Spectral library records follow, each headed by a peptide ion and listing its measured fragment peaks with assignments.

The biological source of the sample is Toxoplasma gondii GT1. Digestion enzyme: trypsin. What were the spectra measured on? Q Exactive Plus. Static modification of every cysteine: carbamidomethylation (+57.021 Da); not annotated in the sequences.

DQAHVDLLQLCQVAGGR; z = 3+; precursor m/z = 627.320
131.081 <8>
131.354 <7>
133.042 <13> immonium C(cam)
136.074 <50>
158.092 <9> y1-NH3
175.118 <33> y1
176.117 <8>
212.743 <8>
215.138 <9>
277.117 <8>
289.096 <17> internal-CQ
289.161 <36> y3
360.198 <65> y4
379.365 <30>
402.182 <11> internal-QLC
432.734 <15>
452.187 <11> b4
459.267 <60> y5
496.277 <12>
570.302 <12> y6-NH3
587.327 <67> y6
588.322 <13>
612.142 <8>
666.278 <43> b6
747.355 <86> y7
769.921 <9>
779.366 <100> b7
860.434 <58> y8
892.453 <41> b8
988.487 <10> y9
1020.510 <70> b9
1133.589 <11> b10
1145.308 <9>
Estimated confidence: 0.99

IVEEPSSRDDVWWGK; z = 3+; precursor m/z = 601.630
129.102 <31> y1-H2O
130.065 <13>
130.086 <11> y1-NH3
136.075 <22>
147.113 <23> y1
159.092 <57> immonium W
175.119 <14>
185.164 <100> a2
186.123 <12> y2-H2O
201.123 <8> internal-VE-CO
204.134 <46> y2
207.112 <7>
213.087 <4>
213.159 <29> b2
227.102 <4> internal-EP
229.118 <16> internal-VE
231.096 <4> internal-EE-CO
259.093 <9> internal-EE
260.197 <7>
342.201 <22> b3
390.213 <34> y3
485.346 <7>
576.296 <11> y4
658.292 <8>
666.819 <55> y11^2+
675.362 <7> y5
722.340 <6> y12-H2O^2+
731.339 <13> y12^2+
757.346 <8>
786.853 <16> y13-H2O^2+
795.862 <52> y13^2+
826.472 <8>
845.399 <24> y14^2+
916.366 <11>
943.432 <10>
1015.435 <12>
1129.512 <4>
1201.517 <16>
1332.637 <10> y11
1387.604 <9>
Estimated confidence: 0.99

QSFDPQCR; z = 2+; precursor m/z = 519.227
72.081 <27>
84.045 <10> immonium Q-NH3
84.081 <6>
86.097 <9>
91.058 <6>
101.071 <11> a1
110.071 <7>
120.081 <45> immonium F
129.102 <9>
136.076 <5>
143.118 <14>
149.044 <9>
167.055 <24>
170.092 <8>
171.076 <7>
171.112 <10>
175.119 <9> y1
188.103 <5> a2
198.087 <14> b2-H2O
216.098 <6> b2
226.117 <5> internal-PQ
239.094 <7>
263.102 <6> internal-FD
280.633 <22> y4^2+
281.049 <7>
299.061 <75>
335.149 <8> y2
344.976 <18>
345.155 <6> b3-H2O
359.028 <11>
415.035 <14>
415.159 <6>
460.181 <23> b4-H2O
463.209 <5> y3
510.222 <21> precursor-H2O^2+
543.230 <6> y4-NH3
560.260 <100> y4
675.284 <8> y5
822.350 <7> y6
866.457 <5>
Estimated confidence: 0.99

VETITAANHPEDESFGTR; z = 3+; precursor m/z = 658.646
136.075 <5>
147.112 <9>
173.092 <6> internal-TA
175.118 <27> y1
187.144 <29> internal-TI-CO
201.106 <5>
201.123 <64> a2
213.087 <5>
215.085 <6>
215.138 <18> internal-TI
229.118 <51> b2
243.135 <5>
298.177 <5>
312.155 <21> b3-H2O
330.165 <27> b3
467.238 <6>
495.231 <16>
519.229 <7> y9^2+
554.290 <5>
567.290 <6> y5
587.760 <7> y10^2+
630.320 <8>
633.286 <17>
644.781 <7> y11^2+
680.299 <9> y12^2+
696.334 <7> y6
715.819 <9> y13^2+
716.318 <9> y13^2+ M+1
757.841 <18>
766.342 <65> y14^2+
786.394 <5>
822.878 <8> y15^2+
823.385 <9> y15^2+ M+1
861.402 <5>
864.897 <9> y16-NH3^2+
873.406 <30> y16^2+
937.938 <6> y17^2+
1037.451 <100> y9
1174.508 <9> y10
1288.562 <6> y11
Estimated confidence: 0.99